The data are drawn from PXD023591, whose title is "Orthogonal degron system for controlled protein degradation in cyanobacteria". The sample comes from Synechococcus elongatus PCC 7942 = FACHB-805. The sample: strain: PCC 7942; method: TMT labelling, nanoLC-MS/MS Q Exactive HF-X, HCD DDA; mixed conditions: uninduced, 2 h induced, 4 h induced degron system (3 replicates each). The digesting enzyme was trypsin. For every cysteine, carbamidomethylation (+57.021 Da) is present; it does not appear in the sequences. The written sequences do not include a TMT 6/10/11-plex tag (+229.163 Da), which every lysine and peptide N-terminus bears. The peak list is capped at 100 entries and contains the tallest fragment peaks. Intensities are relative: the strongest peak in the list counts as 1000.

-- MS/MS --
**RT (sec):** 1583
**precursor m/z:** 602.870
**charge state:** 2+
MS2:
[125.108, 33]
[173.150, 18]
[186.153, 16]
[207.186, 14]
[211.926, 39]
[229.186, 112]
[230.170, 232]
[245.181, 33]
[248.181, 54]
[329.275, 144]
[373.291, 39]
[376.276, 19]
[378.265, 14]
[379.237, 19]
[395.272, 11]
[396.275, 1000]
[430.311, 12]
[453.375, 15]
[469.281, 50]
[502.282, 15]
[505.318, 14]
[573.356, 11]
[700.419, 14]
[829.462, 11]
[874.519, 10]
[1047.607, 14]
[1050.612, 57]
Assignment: TGNVVEK, 90%
PTMs: only the fixed ones
Molecular formula: C47[13C]8H95N11[15N]2O16
Source protein: Elongation factor P (efp, Q54760)
Protein positions: 46-52
Taxon: Synechococcus elongatus
Precursor neutral mass: 1203.725 Da
Fragment annotation:
mz,ion
230.170,cleaved tag
376.276,y1
502.282,b3
505.318,y2
700.419,b5
829.462,b6
874.519,y6